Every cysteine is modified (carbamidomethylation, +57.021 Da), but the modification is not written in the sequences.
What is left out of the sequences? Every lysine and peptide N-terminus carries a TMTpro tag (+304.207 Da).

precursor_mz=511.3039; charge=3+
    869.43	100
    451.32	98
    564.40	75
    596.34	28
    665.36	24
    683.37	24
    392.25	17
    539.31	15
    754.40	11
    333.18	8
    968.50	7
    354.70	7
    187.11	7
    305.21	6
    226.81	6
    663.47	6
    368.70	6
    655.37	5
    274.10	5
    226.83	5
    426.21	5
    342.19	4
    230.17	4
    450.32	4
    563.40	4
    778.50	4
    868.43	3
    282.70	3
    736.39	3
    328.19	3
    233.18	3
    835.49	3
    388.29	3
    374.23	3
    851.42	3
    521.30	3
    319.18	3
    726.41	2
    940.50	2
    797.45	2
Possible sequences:
* SFGSADVLK, 0.99
Mods: only the fixed ones
Chemical formula: C57[13C]14H116N12[15N]4O20
Precursor error: -0.3 ppm
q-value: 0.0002
From protein: ABC-type maltose transport, ATP binding protein (malK, Q6MNM2)
Residues: 12-20
Protein's organism: Bdellovibrio bacteriovorus
Precursor neutral mass: 1530.890 Da
Order not shown by the fragments: none
Peaks accounted for: {"int. SAD": 274.10, "y2 2+": 282.70, "intact tag": 305.21, "b1": 392.25, "y1": 451.32, "b2-H2O": 521.30, "b2": 539.31, "y2": 564.40, "b3": 596.34, "a4": 655.37, "y3": 663.47, "b4-H2O": 665.36, "b4": 683.37, "a5": 726.41, "b5-H2O": 736.39, "b5": 754.40, "y4": 778.50, "b6-H2O": 851.42, "b6": 869.43, "a7": 940.50, "b7": 968.50}

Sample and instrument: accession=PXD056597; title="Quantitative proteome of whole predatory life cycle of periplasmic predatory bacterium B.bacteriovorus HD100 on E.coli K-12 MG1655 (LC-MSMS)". This sample is of Bdellovibrio bacteriovorus HD100 origin. The study measures the proteome of the predatory bacterium Bdellovibrio bacteriovorus HD100 across its whole predatory life cycle on Escherichia coli K-12 MG1655 prey, sampling from 15 min to 7 h after mixing, plus attack-phase predator and prey-only controls. Each biological replicate (five in total) was TMTpro 18-plex labelled with a pooled reference, then fractionated at high pH before LC-MS/MS. The sample: strain: HD100 and K-12 MG1655; material: cell pellet; genotype: wild type; medium: Ca/HEPES buffer. Protease for the digest: trypsin. The instrument used was Orbitrap Fusion Lumos.